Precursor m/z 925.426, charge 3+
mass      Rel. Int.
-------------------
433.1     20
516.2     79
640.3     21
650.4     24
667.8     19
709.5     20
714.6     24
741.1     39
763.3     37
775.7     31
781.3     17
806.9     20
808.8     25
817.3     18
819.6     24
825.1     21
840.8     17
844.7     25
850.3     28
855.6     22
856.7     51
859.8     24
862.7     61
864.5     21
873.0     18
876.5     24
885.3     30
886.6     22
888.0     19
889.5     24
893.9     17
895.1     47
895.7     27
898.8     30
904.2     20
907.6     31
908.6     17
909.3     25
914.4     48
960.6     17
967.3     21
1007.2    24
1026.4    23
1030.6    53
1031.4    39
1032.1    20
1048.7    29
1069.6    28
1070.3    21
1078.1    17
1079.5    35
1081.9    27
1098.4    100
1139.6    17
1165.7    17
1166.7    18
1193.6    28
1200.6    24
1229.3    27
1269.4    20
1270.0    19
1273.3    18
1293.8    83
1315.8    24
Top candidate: [+42.0106]-M[+15.9949]EGGFGSDFGGSGSGKLDPGLIM[+15.9949]EQVK, 90%
Chemical formula: C118H184N30O43S2; Monoisotopic mass: 2773.2575 Da; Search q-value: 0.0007; Protein: Mitochondrial import inner membrane translocase subunit Tim13 (TIMM13, Q9Y5L4); Protein positions: 1-27; Measured neutral mass: 2773.256 Da; Residues whose order the peaks leave open: S7-F9, G10-D18, P19-G20, M23-K27
Marked peaks: {"b4": 433.1, "y5": 650.4, "y6": 763.3, "y25(3+)": 819.6, "y26(3+)": 862.7, "b18(2+)": 873.0, "y7": 876.5, "y18(2+)": 895.1, "y20(2+) or b10-NH3": 1026.4, "y9": 1030.6, "y9 isotope": 1031.4, "y21(2+)": 1069.6, "y22(2+)": 1098.4}

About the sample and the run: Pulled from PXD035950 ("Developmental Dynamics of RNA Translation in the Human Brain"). Sample source (organism): Homo sapiens. Conditions of this sample: material: neurons. Digestion: trypsin. The instrument in this experiment was LTQ Orbitrap Velos; ions were fragmented by CID. Low-resolution MS/MS; allow 0.5 m/z on fragment masses.